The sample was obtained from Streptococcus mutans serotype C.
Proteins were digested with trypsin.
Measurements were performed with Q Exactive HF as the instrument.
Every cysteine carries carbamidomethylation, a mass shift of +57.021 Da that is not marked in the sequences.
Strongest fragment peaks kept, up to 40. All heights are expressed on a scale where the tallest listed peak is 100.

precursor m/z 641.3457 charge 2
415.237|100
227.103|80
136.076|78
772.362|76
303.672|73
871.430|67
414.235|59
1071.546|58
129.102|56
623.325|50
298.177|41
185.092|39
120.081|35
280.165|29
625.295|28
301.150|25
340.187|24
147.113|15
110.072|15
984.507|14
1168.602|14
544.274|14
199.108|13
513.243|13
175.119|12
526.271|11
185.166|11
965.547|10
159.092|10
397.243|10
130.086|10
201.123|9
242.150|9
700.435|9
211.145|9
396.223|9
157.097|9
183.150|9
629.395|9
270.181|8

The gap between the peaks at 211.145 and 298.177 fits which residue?
Gap 87.032: serine (S), residue mass 87.032.

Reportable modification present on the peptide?
None to report.

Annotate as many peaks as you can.
y1 +R = 175.119, y5 = 625.295, y6 +F = 772.362, y7 +V = 871.430, y8 +I = 984.507, y9 +S = 1071.546, y10 +P = 1168.602, b2 +IP = 211.145, b3 +S = 298.177, b3-H2O = 280.165, a2 = 183.150, a3 = 270.181, int. PSIV = 397.243, imm. F = 120.081

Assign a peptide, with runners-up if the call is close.
IPSIVFSESFR
Match probability: 99%